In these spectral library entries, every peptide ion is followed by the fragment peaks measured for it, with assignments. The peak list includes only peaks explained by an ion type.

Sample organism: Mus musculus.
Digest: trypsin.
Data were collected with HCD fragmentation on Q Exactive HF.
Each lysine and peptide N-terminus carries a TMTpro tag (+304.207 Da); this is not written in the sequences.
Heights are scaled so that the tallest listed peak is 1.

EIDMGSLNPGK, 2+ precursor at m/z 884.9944
-----
305.215 0.322 (cleaved tag)
406.264 0.046 (a1)
434.258 0.343 (b1)
451.320 0.522 (y1)
508.343 0.053 (y2)
547.342 0.092 (b2)
605.396 1.000 (y3)
662.370 0.433 (b3)
719.437 0.205 (y4)
793.411 0.125 (b4)
850.431 0.135 (b5)
876.473 0.042 (precursor-NH3++)
909.472 0.031 (a6)
919.452 0.056 (b6-H2O)
937.464 0.230 (b6)
976.575 0.110 (y7)
1022.553 0.036 (a7)
1032.536 0.100 (b7-H2O)
1050.550 0.107 (b7)
1107.614 0.106 (y8)
1164.591 0.305 (b8)
1222.650 0.038 (y9)
-----
Confidence: very strong, 99%

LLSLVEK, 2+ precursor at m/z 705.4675
-----
305.215 0.387 (cleaved tag)
390.304 0.361 (a1)
418.299 1.000 (b1)
451.321 0.583 (y1)
503.389 0.065 (a2)
531.384 0.529 (b2)
562.354 0.061 (y2-H2O)
580.364 0.549 (y2)
590.422 0.066 (a3)
600.406 0.149 (b3-H2O)
618.417 0.644 (b3)
679.433 0.431 (y3)
696.460 0.042 (precursor-H2O++)
703.506 0.115 (a4)
713.490 0.252 (b4-H2O)
731.501 0.557 (b4)
792.518 0.233 (y4)
802.576 0.047 (a5)
812.556 0.017 (b5-H2O)
830.570 0.487 (b5)
861.540 0.034 (y5-H2O)
879.550 0.363 (y5)
931.618 0.040 (a6)
959.613 0.234 (b6)
992.635 0.384 (y6)
-----
Confidence: strong, 95%